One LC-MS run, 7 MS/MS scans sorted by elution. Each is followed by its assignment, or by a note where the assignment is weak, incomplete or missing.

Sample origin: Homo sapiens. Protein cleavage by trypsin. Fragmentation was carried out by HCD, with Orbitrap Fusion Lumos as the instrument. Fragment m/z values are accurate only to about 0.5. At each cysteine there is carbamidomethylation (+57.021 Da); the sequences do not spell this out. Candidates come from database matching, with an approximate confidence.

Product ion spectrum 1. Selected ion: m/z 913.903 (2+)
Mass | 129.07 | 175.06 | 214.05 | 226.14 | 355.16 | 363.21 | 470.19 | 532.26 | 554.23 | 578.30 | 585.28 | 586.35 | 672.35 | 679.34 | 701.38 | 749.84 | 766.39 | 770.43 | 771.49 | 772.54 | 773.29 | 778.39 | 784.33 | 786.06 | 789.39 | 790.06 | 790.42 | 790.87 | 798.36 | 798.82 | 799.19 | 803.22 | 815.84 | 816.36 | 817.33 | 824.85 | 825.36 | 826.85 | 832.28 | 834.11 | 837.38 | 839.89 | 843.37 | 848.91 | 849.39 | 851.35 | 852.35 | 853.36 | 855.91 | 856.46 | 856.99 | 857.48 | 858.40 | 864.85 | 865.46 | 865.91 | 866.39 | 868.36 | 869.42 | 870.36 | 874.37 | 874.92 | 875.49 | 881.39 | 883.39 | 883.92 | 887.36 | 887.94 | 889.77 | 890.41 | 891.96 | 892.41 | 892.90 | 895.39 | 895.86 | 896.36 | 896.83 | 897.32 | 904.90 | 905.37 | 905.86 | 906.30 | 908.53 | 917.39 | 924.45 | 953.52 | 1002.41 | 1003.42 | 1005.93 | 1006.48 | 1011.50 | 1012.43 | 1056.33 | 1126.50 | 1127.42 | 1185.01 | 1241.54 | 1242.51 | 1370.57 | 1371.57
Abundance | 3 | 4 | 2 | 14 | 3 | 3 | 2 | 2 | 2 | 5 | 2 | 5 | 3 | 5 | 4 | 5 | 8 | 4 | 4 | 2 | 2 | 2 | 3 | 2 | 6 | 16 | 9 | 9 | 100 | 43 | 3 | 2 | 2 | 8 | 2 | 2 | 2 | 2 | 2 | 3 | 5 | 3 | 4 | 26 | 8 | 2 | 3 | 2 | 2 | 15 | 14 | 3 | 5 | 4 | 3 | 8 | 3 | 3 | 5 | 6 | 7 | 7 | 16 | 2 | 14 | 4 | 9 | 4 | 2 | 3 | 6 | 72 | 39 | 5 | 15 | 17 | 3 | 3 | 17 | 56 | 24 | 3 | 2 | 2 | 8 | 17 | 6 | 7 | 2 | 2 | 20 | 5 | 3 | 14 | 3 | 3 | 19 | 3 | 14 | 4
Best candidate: [Carbamyl]-STPKEDDSSASTSQSTR
Certainty: good
Intensity explained: 33% | Bonds covered: 14 of 16
Annotated peaks:
m/z 905.37: prec-H2O++
m/z 798.82: y15++
m/z 848.91: y16++
m/z 905.86: prec-NH3++
m/z 1011.50: y10+
m/z 1241.54: y12+
m/z 1370.57: y13+
m/z 1126.50: y11+
m/z 816.36: b7+
m/z 924.45: y9+
m/z 766.39: y7+
m/z 679.34: y6+
m/z 578.30: y5+
m/z 1012.43: y10+ iso1
m/z 837.38: y8+
m/z 586.35: b5+
m/z 749.84: y14++
m/z 701.38: b6+
m/z 1371.57: y13+ iso1
m/z 175.06: y1+
m/z 1242.51: y12+ iso1
m/z 363.21: y3+
m/z 1127.42: y11+ iso1
m/z 214.05: b2-H2O+
m/z 817.33: b7+ iso1

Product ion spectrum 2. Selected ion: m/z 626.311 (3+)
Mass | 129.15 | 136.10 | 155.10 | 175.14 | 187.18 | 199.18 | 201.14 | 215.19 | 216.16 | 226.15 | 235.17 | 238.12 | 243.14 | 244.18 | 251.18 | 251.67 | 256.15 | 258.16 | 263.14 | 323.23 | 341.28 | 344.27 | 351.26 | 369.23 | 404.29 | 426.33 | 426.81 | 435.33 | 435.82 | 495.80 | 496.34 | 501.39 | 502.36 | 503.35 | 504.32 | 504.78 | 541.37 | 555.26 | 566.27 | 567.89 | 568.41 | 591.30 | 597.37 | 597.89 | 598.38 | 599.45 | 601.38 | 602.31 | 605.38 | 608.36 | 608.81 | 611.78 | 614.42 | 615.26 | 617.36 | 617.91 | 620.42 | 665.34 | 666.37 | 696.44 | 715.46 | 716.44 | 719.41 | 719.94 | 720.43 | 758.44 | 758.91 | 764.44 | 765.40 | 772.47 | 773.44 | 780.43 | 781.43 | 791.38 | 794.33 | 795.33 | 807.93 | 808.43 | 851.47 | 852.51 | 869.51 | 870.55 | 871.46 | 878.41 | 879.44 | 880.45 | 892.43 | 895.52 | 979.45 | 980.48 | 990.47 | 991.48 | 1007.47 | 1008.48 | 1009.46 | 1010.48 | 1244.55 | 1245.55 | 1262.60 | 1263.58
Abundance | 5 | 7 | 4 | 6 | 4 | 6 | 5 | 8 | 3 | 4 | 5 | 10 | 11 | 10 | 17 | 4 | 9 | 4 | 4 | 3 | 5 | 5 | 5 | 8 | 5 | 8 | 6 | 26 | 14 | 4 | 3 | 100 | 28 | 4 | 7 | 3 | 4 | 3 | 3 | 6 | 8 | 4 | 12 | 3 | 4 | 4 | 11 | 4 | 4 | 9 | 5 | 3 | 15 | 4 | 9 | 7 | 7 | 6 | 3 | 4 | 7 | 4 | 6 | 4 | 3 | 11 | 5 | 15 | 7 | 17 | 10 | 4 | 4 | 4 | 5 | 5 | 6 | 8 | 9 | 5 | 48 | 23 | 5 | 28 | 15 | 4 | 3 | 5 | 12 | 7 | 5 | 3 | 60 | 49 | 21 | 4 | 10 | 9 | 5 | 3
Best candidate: DLRTDYNEPGTIPSAAR as its M+1 isotope
Certainty: firm
Intensity explained: 59% | Bonds covered: 11 of 16
Annotated peaks:
m/z 501.39: y5+
m/z 1007.47: b8+
m/z 1008.48: b8+ iso1
m/z 869.51: y9+
m/z 878.41: b7+
m/z 502.36: y5+ iso1
m/z 435.33: y9++
m/z 870.55: y9+ iso1
m/z 772.47: y8+
m/z 251.18: y5++
m/z 764.44: b6+
m/z 879.44: b7+ iso1
m/z 614.42: y6+
m/z 597.37: y6-NH3+
m/z 601.38: b5+
m/z 773.44: y8+ iso1
m/z 1244.55: b11-H2O+
m/z 851.47: b16++ or y9-H2O+
m/z 1245.55: b11-H2O+ iso1
m/z 136.10: imm Y
m/z 765.40: b6+ iso1
m/z 715.46: y7+
m/z 504.32: b8++
m/z 175.14: y1+
m/z 1262.60: b11+
m/z 201.14: a2+
m/z 404.29: y4+
m/z 602.31: b5+ iso1
m/z 716.44: y7+ iso1
m/z 780.43: b14++
m/z 615.26: y6+ iso1
m/z 1263.58: b11+ iso1

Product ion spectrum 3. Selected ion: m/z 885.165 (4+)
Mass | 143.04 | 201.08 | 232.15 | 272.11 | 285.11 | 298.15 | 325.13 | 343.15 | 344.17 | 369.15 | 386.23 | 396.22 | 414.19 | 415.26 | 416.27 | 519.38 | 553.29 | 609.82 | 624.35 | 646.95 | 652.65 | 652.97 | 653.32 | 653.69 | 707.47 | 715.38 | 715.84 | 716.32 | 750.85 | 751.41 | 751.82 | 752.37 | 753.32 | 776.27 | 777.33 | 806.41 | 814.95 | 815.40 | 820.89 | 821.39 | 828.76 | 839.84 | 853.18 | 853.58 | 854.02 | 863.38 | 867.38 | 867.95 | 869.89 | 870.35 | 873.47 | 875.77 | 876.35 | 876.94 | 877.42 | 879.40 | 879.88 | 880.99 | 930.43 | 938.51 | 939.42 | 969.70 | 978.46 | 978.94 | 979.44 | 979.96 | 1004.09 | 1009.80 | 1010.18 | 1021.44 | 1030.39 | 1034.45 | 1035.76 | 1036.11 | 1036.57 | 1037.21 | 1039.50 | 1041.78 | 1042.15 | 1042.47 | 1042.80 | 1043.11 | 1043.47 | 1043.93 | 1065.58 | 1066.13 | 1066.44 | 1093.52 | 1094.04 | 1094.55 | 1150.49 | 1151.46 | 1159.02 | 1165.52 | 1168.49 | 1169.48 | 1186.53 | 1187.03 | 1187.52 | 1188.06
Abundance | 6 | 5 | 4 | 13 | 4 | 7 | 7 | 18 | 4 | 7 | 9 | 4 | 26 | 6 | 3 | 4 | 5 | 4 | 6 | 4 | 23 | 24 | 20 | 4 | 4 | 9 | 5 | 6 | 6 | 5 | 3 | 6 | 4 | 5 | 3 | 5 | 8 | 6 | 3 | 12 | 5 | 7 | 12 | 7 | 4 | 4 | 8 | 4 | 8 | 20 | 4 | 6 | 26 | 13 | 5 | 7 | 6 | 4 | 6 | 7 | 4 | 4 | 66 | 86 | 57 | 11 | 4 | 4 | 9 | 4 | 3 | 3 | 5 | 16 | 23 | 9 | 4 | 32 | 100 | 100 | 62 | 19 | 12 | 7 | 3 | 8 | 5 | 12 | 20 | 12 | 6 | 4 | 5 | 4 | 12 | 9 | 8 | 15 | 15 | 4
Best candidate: AAEAAPPTQEAQGETEPTEQAPDALEQ[Deamidated]AADTSRR
Certainty: fair
Lower-ranked matches: AAEAAPPTQEAQGETEPTEQAPDALEQAADTSRR as its M+1 isotope (speculative); AAEAAPPTQEAQGETEPTEQ[Deamidated]APDALEQAADTSRR (speculative)
Annotated peaks (top candidate):
m/z 1042.15: y29+++
m/z 978.94: y18++
m/z 414.19: b5+
m/z 1094.04: y20++ or b22-H2O++
m/z 653.32: y18+++
m/z 343.15: b4+
m/z 1187.03: y22++ or b24-H2O++
m/z 272.11: b3+
m/z 386.23: a5+
m/z 1010.18: b20-H2O++ or y28+++
m/z 325.13: b4-H2O+
m/z 930.43: y17++
m/z 143.04: b2+
m/z 415.26: b5+ iso1
m/z 776.27: y7+
m/z 396.22: b5-H2O+
m/z 519.38: y4+
m/z 1165.52: b12+
m/z 1034.45: y9+

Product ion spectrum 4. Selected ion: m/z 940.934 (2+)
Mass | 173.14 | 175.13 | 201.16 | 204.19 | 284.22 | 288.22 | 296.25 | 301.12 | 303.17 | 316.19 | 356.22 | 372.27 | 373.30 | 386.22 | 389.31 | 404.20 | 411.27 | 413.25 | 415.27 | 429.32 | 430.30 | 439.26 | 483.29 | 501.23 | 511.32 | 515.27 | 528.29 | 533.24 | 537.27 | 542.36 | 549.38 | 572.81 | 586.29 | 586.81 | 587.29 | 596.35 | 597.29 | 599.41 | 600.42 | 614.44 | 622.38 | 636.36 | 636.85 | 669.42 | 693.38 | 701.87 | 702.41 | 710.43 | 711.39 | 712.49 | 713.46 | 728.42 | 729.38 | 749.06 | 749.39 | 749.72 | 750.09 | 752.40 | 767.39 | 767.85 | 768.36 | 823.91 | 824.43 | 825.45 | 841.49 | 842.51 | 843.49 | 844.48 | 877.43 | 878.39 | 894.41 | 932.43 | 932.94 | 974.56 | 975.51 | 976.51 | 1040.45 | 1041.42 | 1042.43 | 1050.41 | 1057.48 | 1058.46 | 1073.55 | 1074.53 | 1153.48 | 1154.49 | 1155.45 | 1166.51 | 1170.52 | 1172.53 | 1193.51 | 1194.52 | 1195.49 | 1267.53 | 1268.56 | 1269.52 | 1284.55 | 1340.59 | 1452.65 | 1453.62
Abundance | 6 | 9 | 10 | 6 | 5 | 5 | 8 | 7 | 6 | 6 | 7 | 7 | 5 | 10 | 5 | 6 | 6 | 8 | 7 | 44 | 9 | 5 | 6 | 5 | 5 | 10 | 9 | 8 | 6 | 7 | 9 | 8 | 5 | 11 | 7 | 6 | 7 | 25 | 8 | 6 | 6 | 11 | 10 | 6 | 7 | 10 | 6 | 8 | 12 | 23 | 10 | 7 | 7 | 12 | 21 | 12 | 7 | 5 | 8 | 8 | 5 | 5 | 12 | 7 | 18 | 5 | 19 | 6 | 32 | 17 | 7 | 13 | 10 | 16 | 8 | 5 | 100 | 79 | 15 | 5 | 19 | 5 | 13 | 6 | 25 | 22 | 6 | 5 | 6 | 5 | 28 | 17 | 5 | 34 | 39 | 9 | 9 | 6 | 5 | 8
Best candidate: LSLDGQNIYN[Ammonia-loss]ACCTLR
Certainty: fair
Lower-ranked matches: LSLDGQN[Ammonia-loss]IYNACCTLR (speculative)
Annotated peaks (top candidate):
m/z 1040.45: y8+
m/z 1041.42: y8+ iso1
m/z 429.32: b4+
m/z 1267.53: y10+
m/z 877.43: y7+
m/z 1153.48: y9+
m/z 1154.49: y9+ iso1
m/z 841.49: b8+
m/z 878.39: y7+ iso1
m/z 1073.55: a10+
m/z 824.43: b8-NH3+
m/z 711.39: b7-NH3+
m/z 201.16: b2+
m/z 430.30: b4+ iso1
m/z 175.13: y1+
m/z 549.38: y4+
m/z 296.25: b3-H2O+
m/z 710.43: b7-H2O+
m/z 597.29: b6-NH3+
m/z 825.45: b8-NH3+ iso1
m/z 728.42: b7+
m/z 372.27: y3-NH3+
m/z 614.44: b6+
m/z 596.35: b6-H2O+
m/z 411.27: b4-H2O+
m/z 173.14: a2+
m/z 842.51: b8+ iso1
m/z 586.29: a6+
m/z 1452.65: y12+
m/z 389.31: y3+
m/z 1172.53: b11+
m/z 288.22: y2+

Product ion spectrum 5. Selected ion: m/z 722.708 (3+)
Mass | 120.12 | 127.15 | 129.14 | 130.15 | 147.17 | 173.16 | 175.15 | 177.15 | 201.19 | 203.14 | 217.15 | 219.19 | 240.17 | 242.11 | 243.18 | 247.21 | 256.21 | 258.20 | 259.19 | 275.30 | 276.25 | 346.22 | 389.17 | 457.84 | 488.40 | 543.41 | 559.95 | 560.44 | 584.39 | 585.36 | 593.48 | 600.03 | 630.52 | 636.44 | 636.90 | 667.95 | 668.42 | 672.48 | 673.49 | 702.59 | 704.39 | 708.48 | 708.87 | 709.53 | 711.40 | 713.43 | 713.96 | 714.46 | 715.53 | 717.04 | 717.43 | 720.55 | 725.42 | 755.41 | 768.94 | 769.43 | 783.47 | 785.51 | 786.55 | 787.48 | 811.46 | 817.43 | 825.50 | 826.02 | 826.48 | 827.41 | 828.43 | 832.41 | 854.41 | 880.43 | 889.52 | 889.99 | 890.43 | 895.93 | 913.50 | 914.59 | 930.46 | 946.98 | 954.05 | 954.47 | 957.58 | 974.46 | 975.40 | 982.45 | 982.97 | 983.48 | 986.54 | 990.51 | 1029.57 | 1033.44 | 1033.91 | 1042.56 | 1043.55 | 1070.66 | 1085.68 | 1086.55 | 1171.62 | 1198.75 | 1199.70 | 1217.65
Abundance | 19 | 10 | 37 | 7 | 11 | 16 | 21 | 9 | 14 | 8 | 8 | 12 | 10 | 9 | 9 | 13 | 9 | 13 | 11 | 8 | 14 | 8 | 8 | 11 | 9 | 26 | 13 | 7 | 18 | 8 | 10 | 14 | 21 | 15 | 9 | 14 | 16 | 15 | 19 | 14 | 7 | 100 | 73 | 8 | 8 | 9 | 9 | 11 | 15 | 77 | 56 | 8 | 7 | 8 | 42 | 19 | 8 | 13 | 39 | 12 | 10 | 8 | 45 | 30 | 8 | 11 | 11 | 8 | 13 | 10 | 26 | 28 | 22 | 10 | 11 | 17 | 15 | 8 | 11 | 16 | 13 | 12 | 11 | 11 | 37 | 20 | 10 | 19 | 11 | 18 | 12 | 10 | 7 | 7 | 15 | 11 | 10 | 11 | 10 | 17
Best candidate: [Carbamyl]-SEEKISDSEGFKANLSLLR
Certainty: good
Intensity explained: 30% | Bonds covered: 13 of 18
Annotated peaks:
m/z 717.04: prec-H2O+++
m/z 717.43: b6+
m/z 825.50: y15++
m/z 768.94: y14++
m/z 786.55: y7+
m/z 889.52: y16++
m/z 175.15: y1+
m/z 120.12: imm F
m/z 584.39: y5-NH3+
m/z 914.59: y8+
m/z 715.53: y6+
m/z 667.95: y12++
m/z 559.95: y10++
m/z 787.48: y7+ iso1
m/z 954.05: y17++
m/z 457.84: y8++
m/z 242.11: b2-H2O+
m/z 488.40: y4+
m/z 585.36: y5-NH3+ iso1
m/z 783.47: b14++
m/z 832.41: b7+
m/z 389.17: b3+
m/z 725.42: y13++

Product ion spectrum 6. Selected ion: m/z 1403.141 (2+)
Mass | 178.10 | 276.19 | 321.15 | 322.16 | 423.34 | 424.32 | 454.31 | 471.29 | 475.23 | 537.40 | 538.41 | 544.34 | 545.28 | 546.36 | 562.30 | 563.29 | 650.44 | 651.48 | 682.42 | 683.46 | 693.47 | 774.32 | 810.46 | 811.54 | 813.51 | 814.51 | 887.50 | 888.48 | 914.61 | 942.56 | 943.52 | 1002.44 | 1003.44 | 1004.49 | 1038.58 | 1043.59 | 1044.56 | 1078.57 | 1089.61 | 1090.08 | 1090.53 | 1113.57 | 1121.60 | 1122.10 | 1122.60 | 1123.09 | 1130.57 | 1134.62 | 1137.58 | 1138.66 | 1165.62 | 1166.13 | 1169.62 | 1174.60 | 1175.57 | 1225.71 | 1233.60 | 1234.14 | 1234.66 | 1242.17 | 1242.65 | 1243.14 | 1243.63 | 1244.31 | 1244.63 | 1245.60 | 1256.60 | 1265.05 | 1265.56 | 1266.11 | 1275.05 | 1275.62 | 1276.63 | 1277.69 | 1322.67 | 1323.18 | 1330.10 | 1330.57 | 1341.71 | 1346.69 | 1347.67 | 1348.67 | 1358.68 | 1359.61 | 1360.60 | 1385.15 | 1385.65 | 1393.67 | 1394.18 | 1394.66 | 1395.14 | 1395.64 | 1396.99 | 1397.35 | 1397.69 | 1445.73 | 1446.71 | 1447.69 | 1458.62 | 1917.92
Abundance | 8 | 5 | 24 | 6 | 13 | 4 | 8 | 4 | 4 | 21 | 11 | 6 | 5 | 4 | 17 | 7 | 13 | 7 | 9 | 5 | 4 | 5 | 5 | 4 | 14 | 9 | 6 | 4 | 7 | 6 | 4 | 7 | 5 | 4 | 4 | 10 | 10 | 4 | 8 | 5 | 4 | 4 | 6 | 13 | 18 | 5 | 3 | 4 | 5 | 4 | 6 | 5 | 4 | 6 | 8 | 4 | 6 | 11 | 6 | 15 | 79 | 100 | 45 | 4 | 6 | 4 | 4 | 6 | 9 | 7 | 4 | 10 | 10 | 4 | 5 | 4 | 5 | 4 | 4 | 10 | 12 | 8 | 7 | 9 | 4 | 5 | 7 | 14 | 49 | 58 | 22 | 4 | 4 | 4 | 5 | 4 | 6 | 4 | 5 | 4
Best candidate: CCPGSPDIDKLDVATMTEYLNFEK as its M+2 isotope
Certainty: good
Lower-ranked matches: CCPGSPDIDKLDVATMTEYLN[Deamidated]FEK as its M+1 isotope (speculative)
Intensity explained: 27% | Bonds covered: 18 of 23
Annotated peaks (top candidate):
m/z 321.15: b2+
m/z 537.40: y4+
m/z 562.30: b5+
m/z 1242.17: y22++
m/z 813.51: y6+
m/z 423.34: y3+
m/z 650.44: y5+
m/z 1043.59: y8+
m/z 1275.62: y10+
m/z 1346.69: y11+
m/z 814.51: y6+ iso1
m/z 1002.44: b9+
m/z 563.29: b5+ iso1
m/z 651.48: y5+ iso1
m/z 1358.68: b12+
m/z 1174.60: y9+
m/z 887.50: b8+
m/z 544.34: b5-H2O+
m/z 1121.60: y19++
m/z 942.56: y7+
m/z 1003.44: b9+ iso1
m/z 276.19: y2+
m/z 774.32: b7+
m/z 1341.71: b12-NH3+
m/z 1225.71: b11-H2O+
m/z 424.32: y3+ iso1
m/z 1445.73: y12+
m/z 1113.57: b10-NH3+
m/z 475.23: b4+
m/z 943.52: y7+ iso1
m/z 888.48: b8+ iso1
m/z 1130.57: b10+

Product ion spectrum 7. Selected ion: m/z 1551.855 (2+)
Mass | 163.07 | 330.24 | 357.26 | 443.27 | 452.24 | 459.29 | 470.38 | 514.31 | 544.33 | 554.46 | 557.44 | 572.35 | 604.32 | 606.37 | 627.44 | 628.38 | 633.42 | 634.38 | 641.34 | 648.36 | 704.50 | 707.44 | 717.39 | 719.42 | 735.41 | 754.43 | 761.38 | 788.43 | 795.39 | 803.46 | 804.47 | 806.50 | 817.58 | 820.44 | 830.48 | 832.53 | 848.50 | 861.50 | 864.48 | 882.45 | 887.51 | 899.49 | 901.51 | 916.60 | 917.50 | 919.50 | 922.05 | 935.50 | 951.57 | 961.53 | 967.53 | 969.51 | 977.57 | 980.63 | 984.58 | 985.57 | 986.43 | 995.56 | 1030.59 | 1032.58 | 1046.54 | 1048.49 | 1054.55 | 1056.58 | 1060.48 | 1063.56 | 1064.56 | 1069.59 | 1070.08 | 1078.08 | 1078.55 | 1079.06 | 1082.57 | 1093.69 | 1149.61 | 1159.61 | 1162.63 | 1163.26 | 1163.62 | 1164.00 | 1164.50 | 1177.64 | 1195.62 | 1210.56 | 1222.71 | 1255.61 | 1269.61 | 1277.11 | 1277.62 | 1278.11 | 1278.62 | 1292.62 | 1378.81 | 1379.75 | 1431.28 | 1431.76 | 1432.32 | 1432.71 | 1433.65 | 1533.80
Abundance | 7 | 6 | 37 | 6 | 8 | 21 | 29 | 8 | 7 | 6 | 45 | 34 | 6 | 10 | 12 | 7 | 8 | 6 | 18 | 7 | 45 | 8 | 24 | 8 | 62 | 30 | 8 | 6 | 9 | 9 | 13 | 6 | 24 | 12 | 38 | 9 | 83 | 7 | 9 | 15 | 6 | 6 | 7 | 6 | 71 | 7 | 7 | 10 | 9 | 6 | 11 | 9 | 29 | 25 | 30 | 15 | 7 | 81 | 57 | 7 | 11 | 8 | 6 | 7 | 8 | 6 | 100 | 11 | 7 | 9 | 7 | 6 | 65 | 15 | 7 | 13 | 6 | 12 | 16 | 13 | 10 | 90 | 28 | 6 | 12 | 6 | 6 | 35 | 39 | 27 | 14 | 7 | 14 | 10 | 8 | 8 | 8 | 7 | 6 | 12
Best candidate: SLEEIYLFSLPIKESEIIDFFLGASLK as its M+1 isotope
Certainty: tentative
Annotated peaks:
m/z 1064.56: b9-H2O+
m/z 1177.64: b10-H2O+
m/z 848.50: b7+
m/z 995.56: b8+
m/z 1082.57: b9+
m/z 735.41: b6+ or y7+
m/z 830.48: b7-H2O+
m/z 572.35: b5+
m/z 977.57: b8-H2O+
m/z 1195.62: b10+
m/z 980.63: y9-NH3+
m/z 717.39: b6-H2O+
m/z 459.29: b4+
m/z 1093.69: y10-NH3+
m/z 882.45: y8+
m/z 820.44: a7+
m/z 1533.80: b13+
m/z 967.53: a8+
m/z 864.48: y8-H2O+
m/z 707.44: a6+
m/z 1292.62: b11+
m/z 544.33: a5+
m/z 1054.55: a9+
m/z 554.46: b5-H2O+